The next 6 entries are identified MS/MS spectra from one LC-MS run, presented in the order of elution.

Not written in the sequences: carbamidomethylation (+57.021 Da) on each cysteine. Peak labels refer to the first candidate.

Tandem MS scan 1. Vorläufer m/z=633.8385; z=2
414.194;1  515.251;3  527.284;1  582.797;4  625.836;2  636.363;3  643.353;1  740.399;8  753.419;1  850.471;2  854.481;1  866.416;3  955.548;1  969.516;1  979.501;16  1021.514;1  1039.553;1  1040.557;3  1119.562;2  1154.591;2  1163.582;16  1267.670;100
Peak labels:
* 515.251 = y5
* 643.353 = y6
* 740.399 = y7
* 1039.553 = y10
* 414.194 = b4
* 527.284 = b5
Assignment: LNADLPKPGADR [90%]
Elemental formula: C54H91N17O18 | Theoretical neutral mass: 1265.6728 Da

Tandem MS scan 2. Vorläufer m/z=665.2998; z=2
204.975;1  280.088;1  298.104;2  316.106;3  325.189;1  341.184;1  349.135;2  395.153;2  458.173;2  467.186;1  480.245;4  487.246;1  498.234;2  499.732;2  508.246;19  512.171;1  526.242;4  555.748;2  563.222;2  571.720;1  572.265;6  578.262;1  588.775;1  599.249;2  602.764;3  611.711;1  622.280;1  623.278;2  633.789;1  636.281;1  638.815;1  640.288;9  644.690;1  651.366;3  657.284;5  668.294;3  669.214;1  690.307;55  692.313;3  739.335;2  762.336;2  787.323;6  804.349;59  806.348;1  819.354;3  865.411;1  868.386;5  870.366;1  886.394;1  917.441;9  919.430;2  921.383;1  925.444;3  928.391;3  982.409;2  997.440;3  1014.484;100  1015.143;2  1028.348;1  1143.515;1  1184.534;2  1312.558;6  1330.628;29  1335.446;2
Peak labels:
* 690.307 = y6
* 804.349 = y7
* 917.441 = y8
* 1014.484 = y9
* 1143.515 = y10
* 572.265 = y10^2+
* 316.106 = b3
* 526.242 = b5
* 640.288 = b6
* 868.386 = b8
* 787.323 = y7-NH3
* 298.104 = b3-H2O
* 395.153 = b4-H2O
* 622.280 = b6-H2O
Assignment: EGEPINPMDAEK [99%]
Elemental formula: C55H88N14O22S | Theoretical neutral mass: 1328.5918 Da

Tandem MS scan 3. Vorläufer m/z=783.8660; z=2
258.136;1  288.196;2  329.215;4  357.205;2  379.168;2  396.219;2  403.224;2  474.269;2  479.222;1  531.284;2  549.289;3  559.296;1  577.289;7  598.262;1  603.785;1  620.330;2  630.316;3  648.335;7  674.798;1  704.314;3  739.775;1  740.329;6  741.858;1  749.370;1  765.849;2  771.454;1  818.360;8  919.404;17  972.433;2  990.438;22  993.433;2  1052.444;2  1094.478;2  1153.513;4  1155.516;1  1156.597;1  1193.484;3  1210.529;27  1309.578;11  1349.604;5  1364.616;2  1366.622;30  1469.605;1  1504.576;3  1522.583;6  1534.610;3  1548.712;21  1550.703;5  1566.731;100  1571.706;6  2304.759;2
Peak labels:
* 288.196 = y2
* 403.224 = y3
* 474.269 = y4
* 704.314 = y6
* 818.360 = y7
* 919.404 = y8
* 990.438 = y9
* 1153.513 = y10
* 1210.529 = y11
* 1309.578 = y12
* 1366.622 = y13
* 357.205 = b4
* 577.289 = b6
* 648.335 = b7
* 749.370 = b8
* 972.433 = y9-H2O
* 1193.484 = y11-NH3
* 1349.604 = y13-NH3
* 674.798 = y13-H2O^2+
* 396.219 = b5-H2O
* 559.296 = b6-H2O
* 630.316 = b7-H2O
* 329.215 = a4
* 1566.731 = parent
Assignment: SIGVGYATNDDADIR [99%]
Elemental formula: C65H103N19O26 | Theoretical neutral mass: 1565.7322 Da

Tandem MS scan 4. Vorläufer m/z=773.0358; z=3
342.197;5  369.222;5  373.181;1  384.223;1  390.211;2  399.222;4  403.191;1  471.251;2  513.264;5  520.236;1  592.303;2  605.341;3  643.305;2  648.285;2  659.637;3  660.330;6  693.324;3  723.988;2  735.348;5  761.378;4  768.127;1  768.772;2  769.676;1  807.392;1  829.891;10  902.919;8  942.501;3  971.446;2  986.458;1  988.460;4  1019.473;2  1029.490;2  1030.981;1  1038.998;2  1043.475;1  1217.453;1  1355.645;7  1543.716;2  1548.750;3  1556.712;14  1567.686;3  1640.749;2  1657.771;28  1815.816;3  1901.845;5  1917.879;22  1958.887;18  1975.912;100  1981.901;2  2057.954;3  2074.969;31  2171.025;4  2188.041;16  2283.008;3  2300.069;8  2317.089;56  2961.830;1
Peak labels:
* 369.222 = y3
* 605.341 = y5
* 471.251 = y8^2+
* 592.303 = y10^2+
* 1355.645 = y12
* 735.348 = y13^2+
* 1556.712 = y14
* 1657.771 = y15
* 902.919 = y16^2+
* 1975.912 = y18
* 988.460 = y18^2+
* 2074.969 = y19
* 2188.041 = y20
* 342.197 = b3
* 399.222 = b4
* 513.264 = b5
* 660.330 = b6
* 761.378 = b7
* 1019.473 = b10
* 1640.749 = y15-NH3
* 1901.845 = y17-NH3
* 1958.887 = y18-NH3
* 2057.954 = y19-NH3
* 2171.025 = y20-NH3
* 643.305 = b6-NH3
* 2317.089 = parent
* 384.223 = internal LVGN
Assignment: [Acetyl]-SLVGNFTSNGDNQAQHHVPPR [99%]
Elemental formula: C98H149N33O33 | Theoretical neutral mass: 2316.0996 Da

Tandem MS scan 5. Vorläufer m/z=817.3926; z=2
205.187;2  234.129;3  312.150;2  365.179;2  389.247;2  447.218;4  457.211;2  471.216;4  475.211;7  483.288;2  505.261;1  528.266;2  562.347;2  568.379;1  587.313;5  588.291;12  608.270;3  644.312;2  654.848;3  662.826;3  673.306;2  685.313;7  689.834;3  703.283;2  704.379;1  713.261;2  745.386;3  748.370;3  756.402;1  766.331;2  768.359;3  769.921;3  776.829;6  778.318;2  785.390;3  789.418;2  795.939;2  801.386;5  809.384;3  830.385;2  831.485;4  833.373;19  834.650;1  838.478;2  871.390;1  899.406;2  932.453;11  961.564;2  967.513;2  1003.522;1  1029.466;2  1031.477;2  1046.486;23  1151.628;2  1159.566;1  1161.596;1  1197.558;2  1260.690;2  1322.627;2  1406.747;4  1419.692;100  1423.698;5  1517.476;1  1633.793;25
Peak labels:
* 833.373 = y8
* 932.453 = y9
* 1046.486 = y10
* 1159.566 = y11
* 1322.627 = y12
* 1419.692 = y13
* 312.150 = b3
* 475.211 = b4
* 588.291 = b5
* 1029.466 = y10-NH3
* 457.211 = b4-H2O
* 685.313 = b6-NH3
* 899.406 = b8-NH3
* 447.218 = a4
* 587.313 = internal PYLNV
Assignment: VDPYLNVDAGTMNPK [90%]
Elemental formula: C71H112N18O24S | Theoretical neutral mass: 1632.7818 Da

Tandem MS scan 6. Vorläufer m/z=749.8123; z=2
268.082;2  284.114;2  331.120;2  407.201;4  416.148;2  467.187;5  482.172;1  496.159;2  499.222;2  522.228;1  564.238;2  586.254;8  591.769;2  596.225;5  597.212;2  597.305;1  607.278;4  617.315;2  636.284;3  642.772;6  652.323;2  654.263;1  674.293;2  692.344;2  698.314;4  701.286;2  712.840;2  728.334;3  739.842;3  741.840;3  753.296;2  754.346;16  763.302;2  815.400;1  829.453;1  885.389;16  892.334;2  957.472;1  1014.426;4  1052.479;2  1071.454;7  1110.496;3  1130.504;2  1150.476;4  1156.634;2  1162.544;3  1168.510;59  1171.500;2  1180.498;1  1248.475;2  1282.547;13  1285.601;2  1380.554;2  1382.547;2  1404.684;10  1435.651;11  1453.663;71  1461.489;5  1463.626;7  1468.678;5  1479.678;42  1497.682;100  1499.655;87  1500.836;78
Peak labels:
* 407.201 = y3
* 607.278 = y5
* 754.346 = y6
* 885.389 = y7
* 1014.426 = y8
* 1071.454 = y9
* 1168.510 = y10
* 1282.547 = y11
* 331.120 = b3
* 892.334 = b8
* 1150.476 = y10-H2O
* 467.187 = b5-H2O
* 596.225 = b6-H2O
* 597.212 = b6-NH3
Assignment: ESNPGEMFEATMR [99%]
Elemental formula: C61H95N17O23S2 | Theoretical neutral mass: 1497.6228 Da

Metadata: Species: Periconia digitata. Conditions of this sample: strain: Y3 (CNCM I-4278); material: mycelium. Digestion enzyme: trypsin. Instrument = timsTOF Pro.